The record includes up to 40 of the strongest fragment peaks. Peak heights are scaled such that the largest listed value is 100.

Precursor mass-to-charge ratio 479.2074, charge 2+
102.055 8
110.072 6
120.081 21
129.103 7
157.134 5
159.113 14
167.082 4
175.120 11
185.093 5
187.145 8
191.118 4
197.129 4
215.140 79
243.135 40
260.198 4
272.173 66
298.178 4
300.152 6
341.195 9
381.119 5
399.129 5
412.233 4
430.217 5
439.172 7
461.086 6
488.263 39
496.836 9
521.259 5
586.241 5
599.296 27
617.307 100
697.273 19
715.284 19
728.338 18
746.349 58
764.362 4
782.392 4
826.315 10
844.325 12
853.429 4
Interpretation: LEEFS[Phospho]PR (secure, 99%)
Mods: phosphorylation on S5
Molecular formula: C39H61N10O16P
Explained intensity: 76%
Order taken from the database: none
Assigned peaks:
ion	m/z
y5-H3PO4	617.307
a2	215.140
y2	272.173
y6-H3PO4	746.349
b2	243.135
y4-H3PO4	488.263
F immonium	120.081
y5-H2O	697.273
y5	715.284
y6	844.325
y1	175.120
y6-H2O	826.315
y3-H3PO4	341.195
E immonium	102.055
y3	439.172
precursor-H3PO4++	430.217
y4	586.241

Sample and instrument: Organisms in this study: Saccharomyces cerevisiae and Homo sapiens. The sample: extract: phosphopeptides (Fe(III)-IMAC enrichment). MS/MS acquired on Orbitrap Fusion Lumos.